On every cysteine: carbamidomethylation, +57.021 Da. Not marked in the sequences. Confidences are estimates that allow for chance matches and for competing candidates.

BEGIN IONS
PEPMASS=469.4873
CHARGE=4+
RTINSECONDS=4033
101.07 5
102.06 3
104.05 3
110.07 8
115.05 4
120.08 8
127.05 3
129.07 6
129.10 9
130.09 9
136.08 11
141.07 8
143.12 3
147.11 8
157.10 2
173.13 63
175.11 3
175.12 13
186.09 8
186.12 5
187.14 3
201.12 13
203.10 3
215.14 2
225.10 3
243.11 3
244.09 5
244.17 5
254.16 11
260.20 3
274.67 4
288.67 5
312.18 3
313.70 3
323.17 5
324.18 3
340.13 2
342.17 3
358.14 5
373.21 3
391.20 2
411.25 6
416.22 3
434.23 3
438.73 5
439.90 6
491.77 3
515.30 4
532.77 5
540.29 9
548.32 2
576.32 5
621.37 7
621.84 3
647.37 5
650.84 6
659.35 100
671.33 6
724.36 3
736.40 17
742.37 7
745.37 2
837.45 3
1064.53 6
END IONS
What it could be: {"SLGGAGDPRPPQAMEVHR": "near certain"}
Mods: none
Formula: C78H127N27O25S
Calculated monoisotopic mass: 1873.9217 Da
Precursor mass error: -0.9 ppm
Explained intensity: 65%
From protein: Myomesin-3 (MYOM3, Q5VTT5)
Residues: 6-23
Taxon: Homo sapiens
Order not fixed by the main ion series: S1-L2, G3-A5, G6-D7, P8-R9, P10-Q12
Ions assigned: {"y11 2+": 659.35, "a2": 173.13, "y1": 175.12, "b2": 201.12, "int(PR)": 254.16, "y4": 540.29, "int(GGA)": 186.09, "H immonium": 110.07, "y6": 742.37, "y11 3+": 439.90, "int(GA)": 129.07, "y3": 411.25, "y5": 671.33, "y9": 1064.53, "y11-NH3 2+": 650.84, "Q immonium": 101.07, "y9 2+": 532.77, "int(PRPPQ)": 576.32, "int(PPQ)": 323.17, "int(AGD)": 244.09, "int(PRPPQA)": 647.37, "int(GG)": 115.05, "M immonium": 104.05, "y6-H2O": 724.36, "E immonium": 102.06, "y2": 312.18, "int(GGAG)": 243.11, "y13 2+": 745.37}

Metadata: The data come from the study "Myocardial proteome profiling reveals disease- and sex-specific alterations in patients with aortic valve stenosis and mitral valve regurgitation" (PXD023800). The material is from Homo sapiens. Digestion protease: trypsin. Which fragmentation method? HCD.